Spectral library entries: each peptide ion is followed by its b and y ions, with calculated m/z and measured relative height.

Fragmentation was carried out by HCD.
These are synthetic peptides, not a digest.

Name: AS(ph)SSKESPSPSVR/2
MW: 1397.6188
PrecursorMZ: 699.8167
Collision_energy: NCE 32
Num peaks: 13
175.119 11 y1
274.187 1 y2
361.219 1 y3
458.272 12 y4
493.767 17 y9^2
537.283 11 y10^2
545.304 5 y5
580.799 8 y11^2
642.357 99 y6
729.389 100 y7
858.432 83 y8
986.527 10 y9
1073.559 8 y10

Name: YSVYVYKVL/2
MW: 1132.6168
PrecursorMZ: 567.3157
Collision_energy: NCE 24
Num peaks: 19
132.102 21 y1
231.170 16 y2
251.103 48 b2
350.171 19 b3
359.265 16 y3
392.734 2 y6^2
442.268 15 y7^2
452.234 8 b7^2
501.768 10 b8^2
513.234 13 b4
522.329 41 y4
612.303 13 b5
621.397 48 y5
775.366 7 b6
784.460 100 y6
883.529 46 y7
903.461 13 b7
970.561 24 y8
1002.529 30 b8

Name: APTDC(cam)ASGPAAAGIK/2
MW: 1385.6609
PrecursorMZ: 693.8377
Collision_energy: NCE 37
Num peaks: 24
147.113 39 y1
169.097 65 b2
260.197 15 y2
270.145 14 b3
317.218 40 y3
385.172 25 b4
388.255 58 y4
459.293 36 y5
530.330 3 y6
545.202 20 b5
616.240 6 b6
627.382 46 y7
658.319 22 y14^2
684.404 72 y8
760.293 12 b8
771.436 100 y9
842.473 64 y10
857.346 5 b9
928.383 12 b10
999.420 5 b11
1002.504 53 y11
1117.531 58 y12
1127.479 3 b13
1218.578 55 y13

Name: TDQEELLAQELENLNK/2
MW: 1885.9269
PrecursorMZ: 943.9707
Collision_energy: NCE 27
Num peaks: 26
147.113 5 y1
217.082 5 b2
261.156 20 y2
345.140 13 b3
374.240 9 y3
474.183 15 b4
488.283 21 y4
603.226 18 b5
617.325 19 y5
716.310 31 b6
730.409 14 y6
829.394 24 b7
835.933 3 y14^2
859.452 25 y7
900.431 12 b8
987.511 39 y8
1028.490 6 b9
1058.548 100 y9
1157.532 6 b10
1171.632 61 y10
1270.616 3 b11
1284.716 32 y11
1399.659 3 b12
1413.758 17 y12
1542.801 10 y13
1626.786 3 b14

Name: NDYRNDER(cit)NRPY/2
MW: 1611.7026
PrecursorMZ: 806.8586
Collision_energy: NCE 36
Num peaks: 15
230.077 26 b2
279.134 93 y2
393.140 9 b3
418.206 10 y6^2
435.235 23 y3
549.242 54 b4
610.792 12 y9^2
667.795 11 b10^2
692.324 100 y10^2
778.311 59 b6
835.406 17 y6
907.354 19 b7
950.433 7 y7
1064.439 9 b8
1178.482 8 b9

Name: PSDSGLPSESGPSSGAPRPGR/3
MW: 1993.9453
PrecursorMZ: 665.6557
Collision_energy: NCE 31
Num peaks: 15
175.119 47 y1
185.092 81 b2
300.119 100 b3
329.193 71 y3
387.151 21 b4
399.222 5 y8^2
444.173 54 b5
491.265 24 y10^2
519.776 40 y11^2
557.257 20 b6
563.292 91 y12^2
582.347 18 y5
627.813 33 y13^2
653.384 6 y6
671.329 66 y14^2

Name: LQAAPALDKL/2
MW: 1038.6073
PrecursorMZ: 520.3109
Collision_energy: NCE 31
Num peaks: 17
132.102 5 y1
242.150 78 b2
260.197 17 y2
313.187 43 b3
328.703 19 y6^2
364.221 3 y7^2
375.224 17 y3
384.224 8 b4
454.764 21 b9^2
488.308 12 y4
552.314 2 b6
559.345 5 y5
656.398 100 y6
727.435 30 y7
798.472 93 y8
908.520 1 b9
926.531 6 y9

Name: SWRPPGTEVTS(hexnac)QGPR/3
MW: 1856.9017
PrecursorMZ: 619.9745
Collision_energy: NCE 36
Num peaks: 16
175.119 8 y1
272.172 7 y2
274.119 23 b2
329.193 12 y3
430.220 100 b3
456.222 3 b8^2
457.252 7 y4
505.756 2 b9^2
527.273 6 b4
556.280 2 b10^2
681.347 5 b6
782.394 6 b7
792.902 2 y13^2
911.437 27 b8
1010.505 7 b9
1111.553 6 b10

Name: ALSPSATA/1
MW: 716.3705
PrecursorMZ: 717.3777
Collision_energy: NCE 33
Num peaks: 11
185.128 15 b2
191.103 10 y2
262.140 6 y3
272.160 15 b3
349.172 5 y4
446.225 100 y5
456.245 5 b5
527.282 5 b6
533.257 22 y6
628.330 6 b7
646.341 3 y7

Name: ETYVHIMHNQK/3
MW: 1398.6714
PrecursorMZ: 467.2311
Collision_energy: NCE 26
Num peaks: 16
147.113 4 y1
231.098 2 b2
263.640 4 y4^2
329.160 4 y5^2
385.703 10 y6^2
389.214 10 y3
454.232 100 y7^2
503.766 41 y8^2
526.273 14 y4
563.261 2 b9^2
585.298 43 y9^2
627.290 10 b10^2
635.822 10 y10^2
657.314 14 y5
770.398 10 y6
907.457 4 y7

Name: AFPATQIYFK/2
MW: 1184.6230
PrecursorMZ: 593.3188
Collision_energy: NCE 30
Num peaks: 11
147.113 3 y1
219.113 6 b2
294.181 4 y2
457.245 4 y3
484.266 100 y8^2
557.800 2 y9^2
570.329 3 y4
698.387 3 y5
799.435 18 y6
870.472 14 y7
967.525 35 y8

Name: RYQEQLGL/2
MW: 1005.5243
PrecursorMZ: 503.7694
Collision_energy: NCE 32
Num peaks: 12
132.102 31 y1
189.123 47 y2
289.140 9 b4^2
302.207 6 y3
320.172 9 b2
353.169 5 b5^2
409.711 2 b6^2
448.230 21 b3
577.273 36 b4
705.331 100 b5
818.416 41 b6
875.437 34 b7

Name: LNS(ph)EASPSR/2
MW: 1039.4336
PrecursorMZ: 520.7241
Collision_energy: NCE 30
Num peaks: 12
175.119 7 y1
228.134 52 b2
262.151 3 y2
359.204 74 y3
395.133 12 b3
446.236 100 y4
464.182 22 y8^2
517.273 96 y5
595.212 4 b5
646.315 38 y6
813.314 51 y7
927.357 14 y8